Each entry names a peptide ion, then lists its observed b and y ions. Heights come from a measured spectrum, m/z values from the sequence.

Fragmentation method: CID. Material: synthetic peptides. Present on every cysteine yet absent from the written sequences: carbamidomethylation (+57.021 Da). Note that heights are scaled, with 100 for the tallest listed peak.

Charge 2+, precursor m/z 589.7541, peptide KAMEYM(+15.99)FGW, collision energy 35
200.139; 2 b2+ | 205.097; 35 y1+ | 262.119; 31 y2+
331.180; 11 b3+ | 409.187; 48 y3+ | 459.198; 2 b7++
460.222; 43 b4+ | 487.709; 12 b8++ | 556.222; 36 y4+
623.286; 40 b5+ | 719.286; 50 y5+ | 770.321; 81 b6+
848.328; 17 y6+ | 917.390; 67 b7+ | 974.411; 100 b8+
979.369; 6 y7+ | 1050.406; 1 y8+

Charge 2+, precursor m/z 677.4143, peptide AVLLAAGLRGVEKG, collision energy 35
204.134; 5 y2+ | 284.197; 33 b3+ | 333.177; 8 y3+
397.281; 13 b4+ | 408.240; 1 y8++ | 432.245; 1 y4+
433.285; 1 b9++ | 443.759; 3 y9++ | 468.318; 16 b5+
479.277; 14 y10++ | 489.267; 18 y5+ | 511.329; 6 b11++
535.819; 41 y11++ | 539.355; 10 b6+ | 575.851; 2 b12++
592.362; 88 y12++ | 596.377; 7 b7+ | 639.898; 4 b13++
641.896; 5 y13++ | 645.368; 23 y6+ | 709.461; 3 b8+
758.452; 15 y7+ | 815.473; 87 y8+ | 865.562; 30 b9+
886.510; 98 y9+ | 922.583; 6 b10+ | 957.548; 100 y10+
1021.652; 54 b11+ | 1070.632; 30 y11+ | 1150.694; 61 b12+
1183.716; 12 y12+

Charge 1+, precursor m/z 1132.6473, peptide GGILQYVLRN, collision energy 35
469.277; 1 b5+ | 632.340; 5 b6+ | 664.378; 2 y5+
731.409; 9 b7+ | 792.436; 1 y6+ | 844.493; 6 b8+
1000.594; 55 b9+ | 1018.604; 100 y8+

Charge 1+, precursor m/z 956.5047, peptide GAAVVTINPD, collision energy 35
299.171; 3 b4+ | 345.140; 3 y3+ | 398.240; 7 b5+
499.287; 11 b6+ | 559.272; 13 y5+ | 612.372; 45 b7+
658.341; 8 y6+ | 726.414; 100 b8+ | 757.409; 4 y7+
823.467; 23 b9+ | 828.446; 3 y8+ | 899.483; 3 y9+

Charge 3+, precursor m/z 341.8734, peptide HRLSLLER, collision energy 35
147.587; 12 b2++ | 175.119; 37 y1+ | 204.129; 7 b3++
209.126; 11 y3++ | 247.645; 38 b4++ | 265.668; 4 y4++
294.167; 12 b2+ | 304.162; 94 y2+ | 309.184; 6 y5++
360.729; 30 b6++ | 407.251; 2 b3+ | 417.246; 100 y3+
425.251; 25 b7++ | 443.777; 56 y7++ | 494.283; 21 b4+
530.330; 17 y4+ | 607.367; 22 b5+ | 617.362; 8 y5+
720.452; 4 b6+ | 730.446; 3 y6+

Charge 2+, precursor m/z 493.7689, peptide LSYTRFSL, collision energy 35
201.123; 32 b2+ | 219.134; 9 y2+ | 364.187; 2 b3+
366.202; 6 y3+ | 384.706; 8 b6++ | 393.711; 40 y6++
428.222; 23 b7++ | 437.227; 5 y7++ | 465.234; 4 b4+
522.303; 15 y4+ | 621.336; 13 b5+ | 623.351; 36 y5+
768.404; 24 b6+ | 786.414; 100 y6+ | 855.436; 23 b7+
873.446; 26 y7+

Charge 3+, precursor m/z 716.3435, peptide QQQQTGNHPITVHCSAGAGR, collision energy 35
257.124; 5 b2+ | 303.178; 5 y3+ | 360.199; 7 y4+
385.183; 5 b3+ | 408.182; 16 y8++ | 431.236; 7 y5+
457.717; 7 y9++ | 461.710; 5 b8++ | 508.241; 21 y10++
518.268; 16 y6+ | 613.309; 100 y12++ | 617.302; 2 b11++
666.836; 7 b12++ | 671.311; 5 b6+ | 678.299; 37 y7+
681.838; 21 y13++ | 735.366; 2 b13++ | 738.860; 9 y14++
767.371; 72 y15++ | 815.358; 23 y8+ | 817.894; 65 y16++
881.924; 28 y17++ | 914.426; 9 y9+ | 922.413; 2 b8+
945.953; 33 y18++ | 986.956; 2 b19++ | 1015.474; 14 y10+
1128.558; 5 y11+ | 1225.611; 9 y12+

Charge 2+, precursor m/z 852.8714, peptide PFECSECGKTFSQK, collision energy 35
275.171; 9 y2+ | 362.203; 68 y3+ | 374.171; 27 b3+
398.222; 9 y7++ | 509.272; 50 y4+ | 534.202; 23 b4+
542.758; 9 y9++ | 548.215; 45 b9++ | 586.274; 32 y10++
598.739; 9 b10++ | 610.320; 55 y5+ | 621.234; 27 b5+
666.290; 36 y11++ | 672.273; 36 b11++ | 715.789; 9 b12++
730.811; 32 y12++ | 738.414; 32 y6+ | 750.276; 50 b6+
779.819; 27 b13++ | 795.436; 45 y7+ | 804.345; 100 y13++
910.307; 14 b7+ | 955.467; 36 y8+ | 967.328; 5 b8+
1084.509; 14 y9+ | 1095.423; 32 b9+ | 1171.541; 41 y10+
1196.471; 9 b10+ | 1331.572; 50 y11+ | 1343.539; 14 b11+
1430.572; 18 b12+

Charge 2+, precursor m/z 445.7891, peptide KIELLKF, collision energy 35
166.086; 48 y1+ | 242.186; 14 b2+ | 242.660; 93 b4++
294.181; 26 y2+ | 325.200; 3 y5++ | 363.250; 10 b6++
371.229; 10 b3+ | 381.742; 3 y6++ | 407.265; 9 y3+
484.313; 10 b4+ | 520.349; 16 y4+ | 597.397; 100 b5+
649.392; 78 y5+ | 725.492; 71 b6+ | 762.476; 55 y6+

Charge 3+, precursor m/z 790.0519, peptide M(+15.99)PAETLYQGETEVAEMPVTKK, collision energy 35
245.095; 7 b2+ | 316.133; 2 b3+ | 376.255; 2 y3+
416.733; 5 y7++ | 445.175; 10 b4+ | 452.252; 7 y8++
501.786; 10 y9++ | 546.223; 7 b5+ | 566.308; 5 y10++
572.377; 22 y5+ | 616.831; 7 y11++ | 659.307; 17 b6+
681.353; 10 y12++ | 703.417; 27 y6+ | 709.863; 20 y13++
773.893; 37 y14++ | 822.370; 10 b7+ | 832.460; 17 y7+
855.424; 78 y15++ | 903.497; 39 y8+ | 911.966; 24 y16++
950.429; 63 b8+ | 962.490; 73 y17++ | 1002.565; 20 y9+
1007.450; 10 b9+ | 1027.012; 100 y18++ | 1062.530; 76 y19++
1111.521; 29 b20++ | 1131.608; 7 y10+ | 1136.493; 10 b10+
1232.656; 7 y11+ | 1361.698; 2 y12+ | 1366.583; 5 b12+
1418.720; 2 y13+

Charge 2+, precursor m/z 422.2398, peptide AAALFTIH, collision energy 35
143.081; 17 b2+ | 156.077; 2 y1+ | 214.119; 26 b3+
269.161; 3 y2+ | 327.203; 43 b4+ | 351.203; 22 y6++
370.208; 20 y3+ | 386.721; 3 y7++ | 474.271; 15 b5+
517.277; 100 y4+ | 575.319; 3 b6+ | 630.361; 33 y5+
701.398; 67 y6+ | 772.435; 1 y7+